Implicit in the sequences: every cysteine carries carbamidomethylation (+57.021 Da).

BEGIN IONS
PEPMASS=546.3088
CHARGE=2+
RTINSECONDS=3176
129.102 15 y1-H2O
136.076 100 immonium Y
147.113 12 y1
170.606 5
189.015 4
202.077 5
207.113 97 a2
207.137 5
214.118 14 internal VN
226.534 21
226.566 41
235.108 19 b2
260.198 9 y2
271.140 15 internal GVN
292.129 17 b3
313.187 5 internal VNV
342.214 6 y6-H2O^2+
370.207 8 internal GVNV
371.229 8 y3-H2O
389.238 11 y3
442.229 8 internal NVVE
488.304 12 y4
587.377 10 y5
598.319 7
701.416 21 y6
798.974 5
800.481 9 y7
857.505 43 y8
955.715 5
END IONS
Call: AYGVNVVEIK - confident, 99%
PTMs: none; Theoretical neutral mass: 1090.6023 Da; Precursor mass error: +0.7 ppm; Stretches of unproven order: A1-Y2

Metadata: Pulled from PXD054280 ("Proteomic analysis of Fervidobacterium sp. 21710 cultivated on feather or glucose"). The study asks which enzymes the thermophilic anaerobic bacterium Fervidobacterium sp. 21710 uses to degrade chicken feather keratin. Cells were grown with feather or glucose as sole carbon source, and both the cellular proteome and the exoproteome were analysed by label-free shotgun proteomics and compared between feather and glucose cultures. Conditions of this sample: organism: Fervidobacterium sp; strain: DSM 21710; genome: CP126500. Proteolysis was carried out with trypsin. Which instrument? Orbitrap Exploris 480.